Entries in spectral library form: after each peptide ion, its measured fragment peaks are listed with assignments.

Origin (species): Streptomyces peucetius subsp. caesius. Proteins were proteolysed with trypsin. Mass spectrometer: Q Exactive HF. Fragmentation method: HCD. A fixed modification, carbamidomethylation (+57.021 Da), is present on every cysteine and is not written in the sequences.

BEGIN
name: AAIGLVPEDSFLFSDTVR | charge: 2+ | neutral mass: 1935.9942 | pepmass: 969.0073
| mass/charge | int | Annotation |
| --- | --- | --- |
| 136.076 | 2 |  |
| 143.118 | 6 | int(IG-CO) |
| 155.081 | 2 |  |
| 156.956 | 4 |  |
| 157.070 | 2 |  |
| 157.133 | 2 | int(AI-CO) |
| 159.091 | 2 |  |
| 169.134 | 4 | int(VP-CO) |
| 171.113 | 7 | int(IG) |
| 175.119 | 10 | y1+ |
| 183.150 | 4 |  |
| 185.129 | 2 | int(AI) |
| 188.140 | 2 |  |
| 197.129 | 6 | int(VP) |
| 199.108 | 3 | int(PE-CO) |
| 199.180 | 6 |  |
| 211.144 | 6 |  |
| 213.086 | 1 |  |
| 227.102 | 3 | int(PE) |
| 227.176 | 3 |  |
| 239.176 | 4 |  |
| 240.098 | 3 |  |
| 242.150 | 11 | int(AIG) |
| 244.093 | 3 |  |
| 256.167 | 3 | b3+ |
| 256.200 | 2 |  |
| 258.109 | 2 |  |
| 268.167 | 5 |  |
| 270.182 | 4 | int(GLV) |
| 284.197 | 6 | int(IGL) |
| 285.193 | 6 | a4+ |
| 296.196 | 1 |  |
| 299.172 | 3 |  |
| 301.496 | 3 |  |
| 301.531 | 2 |  |
| 310.212 | 7 | int(LVP) |
| 313.148 | 2 |  |
| 313.187 | 34 | b4+ |
| 313.227 | 2 |  |
| 324.228 | 4 |  |
| 327.239 | 4 |  |
| 339.240 | 3 |  |
| 341.220 | 7 |  |
| 342.130 | 4 | int(PED) |
| 355.233 | 4 | int(AIGL) |
| 365.220 | 1 |  |
| 367.234 | 11 | int(GLVP) |
| 368.156 | 2 |  |
| 375.237 | 10 | y3+ |
| 381.248 | 6 |  |
| 384.263 | 9 |  |
| 398.276 | 15 | a5+ |
| 400.741 | 1 |  |
| 409.280 | 4 |  |
| 412.255 | 19 |  |
| 426.270 | 17 | b5+ |
| 454.303 | 2 |  |
| 480.317 | 5 |  |
| 490.263 | 2 | y4+ |
| 497.345 | 5 | a6+ |
| 525.339 | 4 | b6+ |
| 577.295 | 2 | y5+ |
| 706.837 | 2 | y12++ |
| 724.362 | 5 | y6+ |
| 771.396 | 2 |  |
| 828.930 | 4 |  |
| 837.443 | 3 | y7+ |
| 842.406 | 3 |  |
| 864.451 | 3 |  |
| 870.688 | 2 |  |
| 917.765 | 2 |  |
| 971.491 | 2 |  |
| 984.514 | 2 | y8+ |
| 1005.486 | 2 |  |
| 1006.154 | 2 |  |
| 1009.512 | 1 |  |
| 1045.027 | 2 |  |
| 1057.834 | 2 |  |
| 1062.514 | 2 |  |
| 1071.551 | 15 | y9+ |
| 1074.089 | 3 |  |
| 1084.541 | 2 |  |
| 1096.563 | 2 |  |
| 1122.560 | 2 |  |
| 1136.585 | 2 |  |
| 1137.567 | 2 |  |
| 1160.122 | 3 |  |
| 1186.570 | 5 | y10+ |
| 1209.668 | 6 |  |
| 1259.200 | 2 |  |
| 1315.611 | 4 | y11+ |
| 1368.640 | 2 |  |
| 1376.670 | 2 |  |
| 1394.649 | 4 | y12-H2O+ |
| 1412.670 | 100 | y12+ |
| 1427.210 | 2 |  |
| 1427.687 | 2 |  |
| 1511.739 | 9 | y13+ |
| 1625.798 | 2 |  |
| 1681.854 | 2 | y15+ |
END
Confidence: confident, 99%

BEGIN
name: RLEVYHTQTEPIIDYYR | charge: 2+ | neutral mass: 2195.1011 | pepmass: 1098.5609
| mass/charge | int | Annotation |
| --- | --- | --- |
| 157.109 | 5 | y1-H2O+ |
| 158.093 | 4 | y1-NH3+ |
| 175.119 | 26 | y1+ |
| 175.136 | 2 |  |
| 183.150 | 4 | int(PI-CO) |
| 188.423 | 2 |  |
| 188.534 | 2 |  |
| 206.093 | 2 |  |
| 211.145 | 4 | int(PI) |
| 225.171 | 3 |  |
| 253.167 | 2 | b2-NH3+ |
| 270.193 | 4 | b2+ |
| 274.625 | 4 |  |
| 274.749 | 4 |  |
| 274.780 | 3 |  |
| 299.140 | 3 | int(YY-CO) |
| 301.520 | 5 |  |
| 321.157 | 6 | y2-NH3+ |
| 322.189 | 5 |  |
| 327.133 | 2 | int(YY) |
| 337.189 | 2 |  |
| 338.184 | 6 | y2+ |
| 371.240 | 4 | a3+ |
| 382.211 | 4 | b3-NH3+ |
| 399.236 | 13 | b3+ |
| 439.257 | 5 | int(PIID) |
| 470.307 | 2 | a4+ |
| 481.280 | 4 | b4-NH3+ |
| 484.217 | 3 | y3-NH3+ |
| 498.305 | 7 | b4+ |
| 501.246 | 100 | y3+ |
| 599.247 | 2 | y4-NH3+ |
| 602.310 | 2 |  |
| 616.273 | 5 | y4+ |
| 629.316 | 6 | b10++ |
| 644.341 | 2 | b5-NH3+ |
| 661.365 | 5 | b5+ |
| 669.325 | 2 | b11-NH3++ |
| 677.842 | 5 | b11++ |
| 687.334 | 3 |  |
| 734.379 | 5 | b12++ |
| 734.891 | 2 |  |
| 770.429 | 2 | a6+ |
| 798.428 | 6 | b6+ |
| 839.420 | 2 |  |
| 839.930 | 3 | b14-NH3++ |
| 848.443 | 6 | b14++ |
| 899.471 | 2 | b7+ |
| 922.472 | 3 | y7-NH3+ |
| 923.455 | 2 |  |
| 930.484 | 2 |  |
| 939.495 | 27 | y7+ |
| 941.510 | 2 |  |
| 965.000 | 2 |  |
| 1011.499 | 2 | b16++ |
| 1021.000 | 2 |  |
| 1027.532 | 4 | b8+ |
| 1028.501 | 2 |  |
| 1035.523 | 3 |  |
| 1045.532 | 2 |  |
| 1063.507 | 4 |  |
| 1068.026 | 3 |  |
| 1068.540 | 9 | y8+ |
| 1069.526 | 4 |  |
| 1076.546 | 9 |  |
| 1081.065 | 3 |  |
| 1081.537 | 6 |  |
| 1089.549 | 10 | p-H2O++ |
| 1090.046 | 35 | p-NH3++ |
| 1100.512 | 13 |  |
| 1128.568 | 3 | b9+ |
| 1169.584 | 3 | y9+ |
| 1170.594 | 3 | y9+ isotope |
| 1213.611 | 3 |  |
| 1229.632 | 7 | a10+ |
| 1240.604 | 5 | b10-NH3+ |
| 1257.621 | 21 | b10+ |
| 1259.651 | 3 |  |
| 1280.641 | 2 |  |
| 1297.652 | 3 | y10+ |
| 1298.636 | 3 |  |
| 1398.693 | 10 | y11+ |
| 1439.735 | 2 |  |
| 1535.761 | 7 | y12+ |
| 1580.828 | 4 | b13+ |
| 1623.882 | 2 |  |
| 1651.832 | 2 |  |
| 1653.853 | 3 |  |
| 1678.830 | 8 | b14-NH3+ |
| 1679.866 | 4 |  |
| 1680.847 | 2 |  |
| 1695.872 | 44 | b14+ |
| 1698.834 | 8 | y13+ |
| 1797.912 | 8 |  |
| 1798.888 | 4 |  |
| 1994.006 | 5 | a16+ |
| 2022.000 | 4 | b16+ |
| 2024.016 | 3 |  |
| 2040.002 | 5 | y16+ |
| 2041.981 | 3 |  |
END
Confidence: confident, 99%

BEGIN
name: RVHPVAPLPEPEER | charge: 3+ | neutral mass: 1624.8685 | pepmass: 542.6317
| mass/charge | int | Annotation |
| --- | --- | --- |
| 120.081 | 35 | b2-NH3++ |
| 127.087 | 3 |  |
| 129.066 | 11 |  |
| 129.103 | 32 |  |
| 130.087 | 5 |  |
| 136.076 | 11 |  |
| 141.103 | 6 | int(AP-CO) |
| 147.113 | 7 |  |
| 155.082 | 4 |  |
| 156.077 | 7 |  |
| 157.061 | 28 |  |
| 169.097 | 8 | int(AP) |
| 169.134 | 22 | int(PV-CO) |
| 175.120 | 24 | y1+ |
| 183.150 | 21 | int(PL-CO) |
| 184.072 | 9 |  |
| 188.116 | 3 | b3-H2O++ |
| 197.128 | 4 | int(PV) |
| 199.108 | 19 | int(PE-CO) |
| 200.140 | 5 |  |
| 202.083 | 8 |  |
| 207.113 | 12 |  |
| 211.145 | 8 | int(PL) |
| 212.146 | 3 |  |
| 219.149 | 8 |  |
| 224.383 | 11 |  |
| 226.156 | 4 |  |
| 227.103 | 17 | int(PE) |
| 235.110 | 3 |  |
| 245.648 | 9 | b4++ |
| 249.124 | 5 |  |
| 256.180 | 3 | b2+ |
| 258.147 | 3 |  |
| 265.631 | 3 | y4++ |
| 268.168 | 3 | int(PVA) |
| 277.119 | 6 |  |
| 281.159 | 2 |  |
| 281.185 | 100 |  |
| 288.203 | 13 |  |
| 295.184 | 16 | b5++ |
| 295.214 | 3 |  |
| 301.499 | 6 |  |
| 304.162 | 22 | y2+ |
| 314.099 | 8 |  |
| 329.888 | 2 |  |
| 330.701 | 45 | b6++ |
| 331.144 | 3 |  |
| 332.194 | 13 |  |
| 356.148 | 3 | int(EPE) |
| 365.241 | 8 | a3+ |
| 375.222 | 3 | b3-H2O+ |
| 378.680 | 7 | y6++ |
| 379.228 | 9 | b7++ |
| 387.164 | 4 |  |
| 393.236 | 50 | b3+ |
| 413.172 | 3 |  |
| 421.771 | 4 |  |
| 426.204 | 3 |  |
| 435.771 | 4 | b8++ |
| 442.228 | 3 |  |
| 443.225 | 5 |  |
| 460.251 | 4 |  |
| 470.226 | 4 |  |
| 476.771 | 7 |  |
| 477.271 | 8 |  |
| 507.323 | 4 |  |
| 513.229 | 6 | y4-NH3+ |
| 530.259 | 57 | y4+ |
| 561.368 | 12 |  |
| 589.358 | 11 | b5+ |
| 607.320 | 18 |  |
| 620.336 | 4 |  |
| 632.400 | 16 | a6+ |
| 656.687 | 4 |  |
| 659.290 | 5 |  |
| 660.278 | 4 |  |
| 660.394 | 46 | b6+ |
| 670.388 | 8 |  |
| 718.354 | 4 |  |
| 735.873 | 16 |  |
| 736.365 | 33 |  |
| 737.359 | 7 |  |
| 739.335 | 3 | y6-NH3+ |
| 756.197 | 5 |  |
| 756.352 | 91 | y6+ |
| 756.474 | 2 |  |
| 840.426 | 4 |  |
| 842.536 | 18 | a8+ |
| 866.407 | 3 |  |
| 869.432 | 8 | y7+ |
| 870.527 | 10 | b8+ |
| 883.432 | 21 |  |
| 966.494 | 23 | y8+ |
| 1009.507 | 3 |  |
| 1010.489 | 4 |  |
| 1037.531 | 7 | y9+ |
| 1260.090 | 3 |  |
END
Confidence: confident, 99%

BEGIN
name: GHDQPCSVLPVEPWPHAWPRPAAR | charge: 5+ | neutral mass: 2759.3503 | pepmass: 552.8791
| mass/charge | int | Annotation |
| --- | --- | --- |
| 191.118 | 3 |  |
| 193.098 | 3 |  |
| 195.088 | 6 | b2+ |
| 197.109 | 3 |  |
| 197.129 | 43 | int(PV) |
| 201.123 | 5 | int(VE-CO) |
| 209.105 | 2 | int(HA) |
| 211.144 | 4 | int(LP) |
| 213.159 | 2 | int(VL) |
| 227.103 | 4 | int(EP) |
| 229.118 | 6 | int(VE) |
| 230.096 | 3 | int(PC-CO) |
| 235.119 | 12 | int(PH) |
| 245.606 | 3 |  |
| 253.094 | 2 | int(HD) |
| 254.151 | 2 |  |
| 256.145 | 10 | int(PW-CO) |
| 258.091 | 4 | int(PC) |
| 261.159 | 5 |  |
| 275.209 | 2 |  |
| 276.630 | 3 |  |
| 284.139 | 12 | int(PW) |
| 292.105 | 3 | b3-H2O+ |
| 301.522 | 4 |  |
| 302.628 | 2 |  |
| 306.156 | 2 | int(PHA) |
| 308.164 | 2 |  |
| 310.115 | 6 | b3+ |
| 326.171 | 23 | int(PVE) |
| 327.138 | 5 |  |
| 328.626 | 2 |  |
| 337.140 | 8 |  |
| 346.145 | 6 |  |
| 354.529 | 3 | y9+++ |
| 355.197 | 2 |  |
| 372.676 | 3 |  |
| 386.880 | 8 | y10+++ |
| 391.647 | 3 | b7++ |
| 395.175 | 2 |  |
| 414.247 | 8 | y4+ |
| 427.243 | 5 | y7++ |
| 432.178 | 5 | b8-H2O++ |
| 438.174 | 29 | b4+ |
| 438.240 | 3 |  |
| 439.253 | 3 | int(LPVE) |
| 441.180 | 4 | b8++ |
| 442.485 | 5 |  |
| 442.740 | 7 |  |
| 462.758 | 9 | y8++ |
| 474.267 | 2 |  |
| 481.259 | 6 | y12+++ |
| 481.594 | 6 | y12+++ isotope |
| 492.229 | 3 |  |
| 501.309 | 7 |  |
| 502.305 | 3 |  |
| 518.197 | 2 | b5-NH3+ |
| 518.271 | 26 |  |
| 522.776 | 3 | y9-NH3++ |
| 527.767 | 2 |  |
| 531.290 | 8 | y9++ |
| 534.286 | 3 |  |
| 535.226 | 5 | b5+ |
| 571.302 | 7 | y10-NH3++ |
| 579.819 | 62 | y10++ |
| 581.315 | 4 |  |
| 589.287 | 4 | int(PWPHA) |
| 589.648 | 5 | y15+++ |
| 606.264 | 3 |  |
| 629.287 | 2 |  |
| 650.373 | 7 | y6-NH3+ |
| 664.346 | 3 | y11-NH3++ |
| 667.402 | 3 | y6+ |
| 672.858 | 11 | y11++ |
| 695.254 | 4 | b6+ |
| 712.371 | 2 |  |
| 712.867 | 5 | y12-NH3++ |
| 713.381 | 2 |  |
| 721.385 | 100 | y12++ |
| 752.411 | 2 |  |
| 752.900 | 6 |  |
| 764.274 | 13 | b7-H2O+ |
| 768.395 | 3 |  |
| 768.887 | 3 |  |
| 775.354 | 2 |  |
| 776.903 | 15 | y13-H2O++ |
| 782.284 | 9 | b7+ |
| 785.911 | 18 | y13++ |
| 835.443 | 11 | y14++ |
| 846.313 | 2 |  |
| 863.344 | 9 | b8-H2O+ |
| 864.332 | 4 | b8-NH3+ |
| 881.352 | 18 | b8+ |
| 883.964 | 6 | y15++ |
| 907.486 | 4 | y8-NH3+ |
| 924.504 | 3 | y8+ |
| 994.434 | 3 | b9+ |
| 1002.531 | 4 |  |
| 1003.499 | 3 |  |
| 1141.595 | 3 | y10-NH3+ |
| 1158.629 | 2 | y10+ |
END
Confidence: confident, 99%